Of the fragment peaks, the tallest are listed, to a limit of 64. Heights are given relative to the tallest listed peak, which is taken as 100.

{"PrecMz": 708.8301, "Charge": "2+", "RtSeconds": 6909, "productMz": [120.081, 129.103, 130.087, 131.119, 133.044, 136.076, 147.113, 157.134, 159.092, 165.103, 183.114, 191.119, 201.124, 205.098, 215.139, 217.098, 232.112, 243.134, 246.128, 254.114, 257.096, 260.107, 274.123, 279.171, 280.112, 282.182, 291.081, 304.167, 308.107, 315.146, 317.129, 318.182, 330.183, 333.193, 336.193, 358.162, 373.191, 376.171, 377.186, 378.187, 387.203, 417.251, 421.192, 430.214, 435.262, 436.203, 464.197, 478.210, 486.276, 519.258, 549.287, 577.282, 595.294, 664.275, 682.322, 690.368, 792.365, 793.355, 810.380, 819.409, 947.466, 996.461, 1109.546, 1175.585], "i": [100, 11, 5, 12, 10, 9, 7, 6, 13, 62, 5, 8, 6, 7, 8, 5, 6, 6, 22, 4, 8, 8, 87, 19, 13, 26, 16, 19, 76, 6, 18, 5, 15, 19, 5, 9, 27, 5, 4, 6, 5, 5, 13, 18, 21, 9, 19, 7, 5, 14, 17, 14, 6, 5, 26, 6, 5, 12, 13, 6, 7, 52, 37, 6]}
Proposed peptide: FC(+57.02)IWQYGEWK (99%)
Mods: carbamidomethylation on C2
Elemental formula: C69H89N15O16S
Monoisotopic mass: 1415.6332 Da
Error: +8.7 ppm
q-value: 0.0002
Protein: Uncharacterized protein (NEMVEDRAFT_v1g243450, A7S7W7)
Residues: 113-122
Residues the ladder does not order: F1-C2, G7-E8
Labelled peaks: 120.08 is imm(F), 129.10 is y1-H2O+, 130.09 is y1-NH3+, 133.04 is imm(C(cam)), 136.08 is imm(Y), 147.11 is y1+, 159.09 is imm(W), 246.13 is internal C(+57.02)I-CO, 274.12 is internal C(+57.02)I, 280.11 is a2+, 308.11 is b2+, 315.15 is internal WQ, 333.19 is y2+, 421.19 is b3+, 478.21 is internal WQY, 519.26 is y4+, 682.32 is y5+, 792.37 is y6-H2O+, 793.36 is y6-NH3+, 810.38 is y6+, 996.46 is y7+, 1109.55 is y8+

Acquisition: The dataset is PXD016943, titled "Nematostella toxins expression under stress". Taxonomy: Nematostella vectensis. Experimental condition: material: whole polyps (3 females pooled); strain: North Carolina population; treatment: control (20 °C, normal conditions). Cleaved with trypsin. Spectra were acquired by HCD fragmentation; the instrument was Q Exactive.